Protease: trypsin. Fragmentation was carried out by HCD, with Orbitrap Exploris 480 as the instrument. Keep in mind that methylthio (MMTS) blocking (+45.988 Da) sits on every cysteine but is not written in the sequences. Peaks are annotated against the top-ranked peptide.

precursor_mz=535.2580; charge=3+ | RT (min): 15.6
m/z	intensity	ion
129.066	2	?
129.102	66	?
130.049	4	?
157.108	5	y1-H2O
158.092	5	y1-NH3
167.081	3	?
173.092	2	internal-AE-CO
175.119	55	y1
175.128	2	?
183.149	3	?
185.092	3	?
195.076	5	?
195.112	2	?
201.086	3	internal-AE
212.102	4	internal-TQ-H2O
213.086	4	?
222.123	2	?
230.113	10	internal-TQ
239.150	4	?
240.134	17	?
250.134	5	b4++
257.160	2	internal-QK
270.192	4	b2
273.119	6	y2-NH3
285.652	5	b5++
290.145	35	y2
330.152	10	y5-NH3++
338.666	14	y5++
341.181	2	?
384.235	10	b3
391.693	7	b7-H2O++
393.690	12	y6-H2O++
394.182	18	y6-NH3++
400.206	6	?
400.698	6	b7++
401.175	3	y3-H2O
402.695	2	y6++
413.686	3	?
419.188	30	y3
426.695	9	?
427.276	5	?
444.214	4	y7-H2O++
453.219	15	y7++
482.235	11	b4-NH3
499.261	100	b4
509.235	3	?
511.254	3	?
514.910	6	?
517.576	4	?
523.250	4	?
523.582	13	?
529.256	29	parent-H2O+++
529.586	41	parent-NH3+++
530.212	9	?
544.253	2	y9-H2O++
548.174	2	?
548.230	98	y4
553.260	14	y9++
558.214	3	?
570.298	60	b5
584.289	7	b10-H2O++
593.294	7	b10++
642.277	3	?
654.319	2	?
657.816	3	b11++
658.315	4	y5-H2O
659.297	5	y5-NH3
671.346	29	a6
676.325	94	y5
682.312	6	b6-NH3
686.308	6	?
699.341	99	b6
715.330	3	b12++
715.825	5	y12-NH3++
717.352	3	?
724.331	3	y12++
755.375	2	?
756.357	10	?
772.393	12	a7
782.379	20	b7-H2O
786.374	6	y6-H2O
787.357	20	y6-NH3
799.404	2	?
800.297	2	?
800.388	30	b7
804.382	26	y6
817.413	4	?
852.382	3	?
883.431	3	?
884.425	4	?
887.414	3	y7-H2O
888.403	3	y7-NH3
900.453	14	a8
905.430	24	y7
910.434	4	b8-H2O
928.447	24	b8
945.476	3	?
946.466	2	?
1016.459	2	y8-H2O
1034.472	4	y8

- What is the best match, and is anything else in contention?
  RLNDAETQKEEDR
Conf.: 0.99
Competing matches: nothing close

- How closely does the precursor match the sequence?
  Since the calculated m/z is 535.2605, the error works out to -4.7 ppm.

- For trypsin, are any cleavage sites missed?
  2; cleavage was missed after R1 and K9.

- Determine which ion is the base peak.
  m/z 499.261 is assigned as b4, that is, the first 4 residues (RLND), charge 1+.

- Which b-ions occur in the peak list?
  b2, b3, b4, b5, b6, b7, b8, b10, b11 and b12.